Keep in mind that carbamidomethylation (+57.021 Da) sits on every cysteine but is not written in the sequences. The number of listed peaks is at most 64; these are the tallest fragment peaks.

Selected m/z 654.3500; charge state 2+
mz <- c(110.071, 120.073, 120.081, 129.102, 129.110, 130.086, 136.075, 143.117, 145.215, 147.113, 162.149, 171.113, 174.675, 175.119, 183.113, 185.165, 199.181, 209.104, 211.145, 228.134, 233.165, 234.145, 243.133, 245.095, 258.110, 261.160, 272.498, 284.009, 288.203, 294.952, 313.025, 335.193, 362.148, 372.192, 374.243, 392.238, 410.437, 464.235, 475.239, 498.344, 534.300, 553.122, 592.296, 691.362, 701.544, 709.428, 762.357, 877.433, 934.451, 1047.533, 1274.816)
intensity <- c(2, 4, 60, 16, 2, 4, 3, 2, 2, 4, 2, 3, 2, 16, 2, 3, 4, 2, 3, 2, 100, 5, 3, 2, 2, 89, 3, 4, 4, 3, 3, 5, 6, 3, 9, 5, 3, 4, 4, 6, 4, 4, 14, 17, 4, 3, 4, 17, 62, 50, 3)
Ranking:
- FLLGGEVQETSK 90%
Chemical formula: C58H94N14O20
Error: +6.5 ppm
Matched intensity: 80%
Backbone bonds with an ion: 9 of 11
Source protein: AP-1 complex subunit sigma-2 (AP1S2, P56377)
Precursor neutral mass: 1306.685 Da
Order not shown by the fragments: F1-L2, G5-E6
Ion assignments:
- imm. F, 120.08
- y1-H2O+, 129.10
- y1-NH3+, 130.09
- int(LG-CO), 143.12
- y1+, 147.11
- int(LG), 171.11
- int(VQ), 228.13
- a2+, 233.17
- y2+, 234.15
- int(QE), 258.11
- b2+, 261.16
- y3+, 335.19
- b3+, 374.24
- y4+, 464.24
- y5+, 592.30
- y6+, 691.36
- y8+, 877.43
- y9+, 934.45
- y10+, 1047.53

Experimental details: Sample: Homo sapiens. Fragmentation mode: HCD.